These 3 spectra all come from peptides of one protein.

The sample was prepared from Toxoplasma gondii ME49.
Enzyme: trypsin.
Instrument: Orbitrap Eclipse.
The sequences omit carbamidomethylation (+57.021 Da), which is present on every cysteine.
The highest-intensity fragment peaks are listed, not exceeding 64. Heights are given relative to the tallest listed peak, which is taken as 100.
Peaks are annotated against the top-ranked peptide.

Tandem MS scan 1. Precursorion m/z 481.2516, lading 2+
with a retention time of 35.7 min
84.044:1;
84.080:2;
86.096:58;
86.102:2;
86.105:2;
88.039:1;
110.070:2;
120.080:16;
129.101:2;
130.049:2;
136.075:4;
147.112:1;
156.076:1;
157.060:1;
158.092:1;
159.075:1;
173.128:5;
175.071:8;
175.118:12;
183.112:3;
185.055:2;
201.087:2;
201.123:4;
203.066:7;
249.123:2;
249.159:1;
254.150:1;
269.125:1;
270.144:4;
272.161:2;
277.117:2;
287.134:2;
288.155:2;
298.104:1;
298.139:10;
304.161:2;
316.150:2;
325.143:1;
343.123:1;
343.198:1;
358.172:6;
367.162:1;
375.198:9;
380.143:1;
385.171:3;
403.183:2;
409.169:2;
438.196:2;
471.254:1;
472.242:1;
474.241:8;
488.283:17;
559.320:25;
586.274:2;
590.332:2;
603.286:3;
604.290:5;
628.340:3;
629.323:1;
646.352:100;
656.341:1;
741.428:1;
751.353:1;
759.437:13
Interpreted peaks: 175.118 -> y1 +R; 304.161 -> y2 +E; 375.198 -> y3 +A; 488.283 -> y4 +I; 559.320 -> y5 +A; 646.352 -> y6 +S; 759.437 -> y7 +I; 203.066 -> b2 +DS; 316.150 -> b3 +I; 403.183 -> b4 +S; 158.092 -> y1-NH3; 287.134 -> y2-NH3; 358.172 -> y3-NH3; 471.254 -> y4-NH3; 628.340 -> y6-H2O; 629.323 -> y6-NH3; 741.428 -> y7-H2O; 185.055 -> b2-H2O; 298.139 -> b3-H2O; 385.171 -> b4-H2O; 88.039 -> a1; 175.071 -> a2; 288.155 -> a3; 472.242 -> p-H2O++; 159.075 -> int. SA; 173.128 -> int. SI-CO; 183.112 -> int. SI-H2O; 201.087 -> int. AE; 201.123 -> int. SI; 254.150 -> int. ISA-H2O; 272.161 -> int. ISA; 343.198 -> int. SAIA; 84.044 -> immonium E-H2O; 86.096 -> immonium L/I
Top hit: DSISAIAER, 99%

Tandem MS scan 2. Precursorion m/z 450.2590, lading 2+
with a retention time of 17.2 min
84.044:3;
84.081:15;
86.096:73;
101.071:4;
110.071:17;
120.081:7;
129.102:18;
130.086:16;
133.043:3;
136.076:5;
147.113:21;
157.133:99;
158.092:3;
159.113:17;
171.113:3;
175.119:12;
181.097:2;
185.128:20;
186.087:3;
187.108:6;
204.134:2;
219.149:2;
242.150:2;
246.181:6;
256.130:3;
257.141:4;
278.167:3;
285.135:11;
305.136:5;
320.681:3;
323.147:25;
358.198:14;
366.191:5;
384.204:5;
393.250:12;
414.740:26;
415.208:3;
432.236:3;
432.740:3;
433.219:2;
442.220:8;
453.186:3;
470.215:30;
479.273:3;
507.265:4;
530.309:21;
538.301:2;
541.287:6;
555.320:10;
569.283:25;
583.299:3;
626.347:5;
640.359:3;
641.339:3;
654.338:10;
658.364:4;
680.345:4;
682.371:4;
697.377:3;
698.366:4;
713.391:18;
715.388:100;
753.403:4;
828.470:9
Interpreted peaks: 147.113 -> y1 +K; 246.181 -> y2 +V; 393.250 -> y3 +F; 530.309 -> y4 +H; 658.364 -> y5 +Q; 715.388 -> y6 +G; 358.198 -> y6++; 828.470 -> y7 +L; 414.740 -> y7++; 185.128 -> b2 +AL; 242.150 -> b3 +G; 507.265 -> b5 +QH; 654.338 -> b6 +F; 753.403 -> b7 +V; 129.102 -> y1-H2O; 130.086 -> y1-NH3; 641.339 -> y5-NH3; 698.366 -> y6-NH3; 157.133 -> a2; 479.273 -> a5; 158.092 -> int. GQ-CO; 171.113 -> int. LG; 186.087 -> int. GQ; 257.141 -> int. HF-CO; 285.135 -> int. HF; 323.147 -> int. GQH; 384.204 -> int. HFV; 470.215 -> int. GQHF; 84.044 -> immonium Q-NH3; 84.081 -> immonium K-NH3; 86.096 -> immonium L/I; 101.071 -> immonium Q; 110.071 -> immonium H; 120.081 -> immonium F
Top hit: ALGQHFVK, 99%

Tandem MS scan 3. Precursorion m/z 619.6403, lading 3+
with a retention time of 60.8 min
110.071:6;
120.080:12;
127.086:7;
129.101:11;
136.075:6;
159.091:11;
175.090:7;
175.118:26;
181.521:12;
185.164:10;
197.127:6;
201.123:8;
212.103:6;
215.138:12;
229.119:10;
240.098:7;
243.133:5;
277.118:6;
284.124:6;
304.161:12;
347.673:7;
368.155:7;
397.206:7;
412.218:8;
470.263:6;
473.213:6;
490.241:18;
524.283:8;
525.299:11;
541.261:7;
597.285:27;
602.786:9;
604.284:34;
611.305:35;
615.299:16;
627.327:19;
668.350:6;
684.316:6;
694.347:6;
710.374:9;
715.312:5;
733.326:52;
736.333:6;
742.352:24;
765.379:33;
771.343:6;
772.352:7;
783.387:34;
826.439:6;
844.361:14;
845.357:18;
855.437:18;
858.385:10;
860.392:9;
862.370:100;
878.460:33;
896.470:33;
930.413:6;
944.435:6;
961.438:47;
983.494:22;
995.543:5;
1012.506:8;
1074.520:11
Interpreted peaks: 175.118 -> y1 +R; 304.161 -> y2 +E; 490.241 -> y3 +W; 604.284 -> y4 +N; 733.326 -> y5 +E; 862.370 -> y6 +E; 961.438 -> y7 +V; 1074.520 -> y8 +L; 243.133 -> b2 +EL; 615.299 -> b5 +EKD; 783.387 -> b7 +PA; 896.470 -> b8 +L; 995.543 -> b9 +V; 473.213 -> y3-NH3; 715.312 -> y5-H2O; 844.361 -> y6-H2O; 597.285 -> b5-H2O; 694.347 -> b6-H2O; 347.673 -> b6-H2O++; 765.379 -> b7-H2O; 878.460 -> b8-H2O; 215.138 -> a2; 201.123 -> int. VE-CO; 229.119 -> int. VE; 284.124 -> int. DPA; 397.206 -> int. DPAL; 412.218 -> int. KDPA; 159.091 -> immonium W
Top hit: ELEKDPALVEENWER, 99%
Probable co-eluting peptide: QQQLDSAFFR (2+), giving 627.327 -> y5; 742.352 -> y6; 855.437 -> y7; 983.494 -> y8

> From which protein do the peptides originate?
KRR1 small subunit processome component (TGME49_262070, A0A125YI24).

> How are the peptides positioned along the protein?
ALGQHFVK (100-107), ELEKDPALVEENWER (245-259), DSISAIAER (366-374).

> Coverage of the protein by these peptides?
Residue count: 32 covered of 394 total (8%).